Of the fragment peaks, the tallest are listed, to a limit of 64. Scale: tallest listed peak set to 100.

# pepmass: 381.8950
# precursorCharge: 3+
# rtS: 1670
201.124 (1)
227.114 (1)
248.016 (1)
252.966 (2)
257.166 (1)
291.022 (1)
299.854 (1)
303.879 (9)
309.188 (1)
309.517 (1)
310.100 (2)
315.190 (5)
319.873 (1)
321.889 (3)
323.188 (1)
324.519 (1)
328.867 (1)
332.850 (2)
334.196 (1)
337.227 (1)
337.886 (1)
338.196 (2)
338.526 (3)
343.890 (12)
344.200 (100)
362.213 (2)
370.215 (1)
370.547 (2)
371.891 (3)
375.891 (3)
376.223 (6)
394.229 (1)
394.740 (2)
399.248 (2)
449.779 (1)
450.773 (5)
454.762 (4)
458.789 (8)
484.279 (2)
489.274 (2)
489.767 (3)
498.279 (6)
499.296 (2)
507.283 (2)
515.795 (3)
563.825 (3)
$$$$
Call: SRLRQRQSL
Posterior probability: 90%
Molecular formula: C46H86N20O14; Theoretical neutral mass: 1142.6632 Da; Mass error: -0.1 ppm; Matched intensity: 14%; Order not shown by the fragments: S1-R2, Q5-R6, Q7-L9
Peak identities:
201.124: y2-H2O
227.114: b2-NH3
257.166: b4^2
375.891: precursor-H2O^3
376.223: precursor-NH3^3
394.229: y6^2
399.248: b6^2
450.773: y7^2
454.762: b7-NH3^2
498.279: b8-NH3^2

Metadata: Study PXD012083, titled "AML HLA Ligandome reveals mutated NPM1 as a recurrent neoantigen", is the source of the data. Sample species: Homo sapiens. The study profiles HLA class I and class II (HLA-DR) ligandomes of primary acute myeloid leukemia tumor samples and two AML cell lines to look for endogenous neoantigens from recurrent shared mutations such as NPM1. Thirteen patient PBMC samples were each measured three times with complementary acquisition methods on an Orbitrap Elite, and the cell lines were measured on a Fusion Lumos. The sample: material: peripheral blood mononuclear cells; clinical group: acute myeloid leukemia; extract: HLA-bound peptides (immunoprecipitation). There was no protease digestion in this experiment. Peptide fragmentation: CID.